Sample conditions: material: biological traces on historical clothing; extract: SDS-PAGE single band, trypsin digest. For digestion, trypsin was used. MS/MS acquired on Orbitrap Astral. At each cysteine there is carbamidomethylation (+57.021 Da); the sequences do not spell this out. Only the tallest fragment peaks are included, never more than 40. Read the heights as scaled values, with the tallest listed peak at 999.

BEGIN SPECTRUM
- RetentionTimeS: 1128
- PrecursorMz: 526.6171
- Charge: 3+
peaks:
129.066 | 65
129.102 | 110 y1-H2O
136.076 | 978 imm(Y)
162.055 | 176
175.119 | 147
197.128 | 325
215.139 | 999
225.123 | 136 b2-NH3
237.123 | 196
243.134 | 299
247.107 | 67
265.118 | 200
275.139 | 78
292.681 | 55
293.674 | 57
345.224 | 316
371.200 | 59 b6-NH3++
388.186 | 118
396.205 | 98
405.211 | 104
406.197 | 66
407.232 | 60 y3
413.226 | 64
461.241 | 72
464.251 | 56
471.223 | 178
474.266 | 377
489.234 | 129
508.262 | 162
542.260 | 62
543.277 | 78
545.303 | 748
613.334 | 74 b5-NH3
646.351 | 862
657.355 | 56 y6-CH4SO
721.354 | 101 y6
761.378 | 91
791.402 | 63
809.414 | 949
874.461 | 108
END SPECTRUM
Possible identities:
- QLKPYQVNAELM[Oxidation]K (60%)
Neutral mass: 1576.829 Da